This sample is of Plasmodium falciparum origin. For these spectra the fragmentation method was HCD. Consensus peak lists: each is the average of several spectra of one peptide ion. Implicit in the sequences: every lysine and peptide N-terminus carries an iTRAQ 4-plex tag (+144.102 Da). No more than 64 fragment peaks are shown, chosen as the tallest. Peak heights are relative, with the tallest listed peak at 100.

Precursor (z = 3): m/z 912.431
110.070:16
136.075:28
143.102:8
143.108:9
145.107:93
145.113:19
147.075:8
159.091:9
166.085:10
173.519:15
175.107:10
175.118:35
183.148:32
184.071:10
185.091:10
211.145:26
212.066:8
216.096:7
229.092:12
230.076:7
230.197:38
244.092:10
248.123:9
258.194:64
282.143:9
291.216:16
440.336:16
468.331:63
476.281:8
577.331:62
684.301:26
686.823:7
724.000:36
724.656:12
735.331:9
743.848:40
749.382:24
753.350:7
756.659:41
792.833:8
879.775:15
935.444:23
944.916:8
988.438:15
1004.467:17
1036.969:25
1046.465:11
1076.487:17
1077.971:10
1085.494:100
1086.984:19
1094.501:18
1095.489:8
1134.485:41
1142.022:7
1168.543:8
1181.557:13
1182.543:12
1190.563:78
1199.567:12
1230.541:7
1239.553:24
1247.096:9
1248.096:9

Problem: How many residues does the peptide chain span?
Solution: A total of 23 residues.

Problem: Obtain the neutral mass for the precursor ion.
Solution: 2734.271 Da. Working: subtract the proton mass 1.00728 from the m/z, then multiply by 3.

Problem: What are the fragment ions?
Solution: y1 at 175.118; y4 at 476.281; y5 at 577.331; y7 at 749.382; y9 at 935.444; y14 2+ at 792.833; y20 2+ at 1134.485; y20 3+ at 756.659; y22 2+ at 1239.553; b1 at 258.194; b3 at 468.331; y10-H3PO4 at 1004.467; y13-H3PO4 2+ at 686.823; y14-H3PO4 2+ at 743.848; y18-H3PO4 2+ at 988.438; y19-H3PO4 2+ at 1036.969; y20-H3PO4 2+ at 1085.494; y22-H3PO4 2+ at 1190.563; y22-H2O 2+ at 1230.541; a1 at 230.197; a3 at 440.336; parent-H3PO4 3+ at 879.775; internal-PL-CO at 183.148; internal-PS at 185.091; internal-PL at 211.145; internal-DN at 230.076; internal-GEG at 244.092; internal-PPS at 282.143; internal-PPSWTD at 684.301; imm. W at 159.091; intact tag at 145.107

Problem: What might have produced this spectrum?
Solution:
1. IPLPPSWTDNPRDS(+79.97)GEGDTTSLR - 99%